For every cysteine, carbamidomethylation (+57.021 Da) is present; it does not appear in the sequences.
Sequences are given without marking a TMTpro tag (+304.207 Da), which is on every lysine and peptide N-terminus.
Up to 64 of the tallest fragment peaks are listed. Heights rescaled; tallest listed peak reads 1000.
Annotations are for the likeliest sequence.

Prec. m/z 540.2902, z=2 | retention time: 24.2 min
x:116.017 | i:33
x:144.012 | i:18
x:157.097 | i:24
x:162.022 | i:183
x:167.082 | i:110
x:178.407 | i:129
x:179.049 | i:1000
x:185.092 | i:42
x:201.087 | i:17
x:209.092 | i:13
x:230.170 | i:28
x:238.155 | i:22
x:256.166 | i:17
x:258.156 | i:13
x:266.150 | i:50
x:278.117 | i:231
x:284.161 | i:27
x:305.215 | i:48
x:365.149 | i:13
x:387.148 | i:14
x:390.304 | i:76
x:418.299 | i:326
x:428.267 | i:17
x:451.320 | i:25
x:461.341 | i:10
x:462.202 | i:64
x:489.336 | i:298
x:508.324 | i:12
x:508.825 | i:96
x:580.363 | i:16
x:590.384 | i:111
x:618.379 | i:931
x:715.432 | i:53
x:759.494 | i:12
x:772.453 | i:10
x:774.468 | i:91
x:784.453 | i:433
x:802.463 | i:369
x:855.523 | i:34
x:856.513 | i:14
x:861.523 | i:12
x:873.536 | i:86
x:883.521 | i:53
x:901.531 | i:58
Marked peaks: y1 = 179.049, y2 = 278.117, y3 = 365.149, y4 = 462.202, b1 = 418.299, b2 = 489.336, b3 = 618.379, b4 = 715.432, b5 = 802.463, b6 = 901.531, b5-H2O = 784.453, b6-H2O = 883.521, a1 = 390.304, a2 = 461.341, a3 = 590.384, a5 = 774.468, a6 = 873.536, internal PS-CO = 157.097, internal PS-H2O = 167.082, internal PS = 185.092, internal AE = 201.087, internal PSV-H2O = 266.150, internal PSV = 284.161, intact tag = 305.215
Best hit: IAEPSVC (confidence 99%)
Precursor mass error: +0.5 ppm
Intensity explained: 86%
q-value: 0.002
From protein: DNA replication licensing factor MCM4 (MCM4, P33991)
Protein positions: 322-328
Species: Homo sapiens
Precursor neutral mass: 1078.566 Da
Termini: one end was not made by the enzyme
Order not shown by the fragments: none

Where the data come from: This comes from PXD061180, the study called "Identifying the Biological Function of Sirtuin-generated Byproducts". organism=Homo sapiens. Sample conditions: strain: HCT116; material: cell lysate; extract: soluble fraction after 48-58 °C heat gradient; multiplexed treatments: water control, O-acetyl-ADP-ribose, ADP-ribose, nicotinamide, NAD, AMP (1 mM each). Digestion protease: trypsin. Run on Orbitrap Fusion Lumos, fragmented with HCD.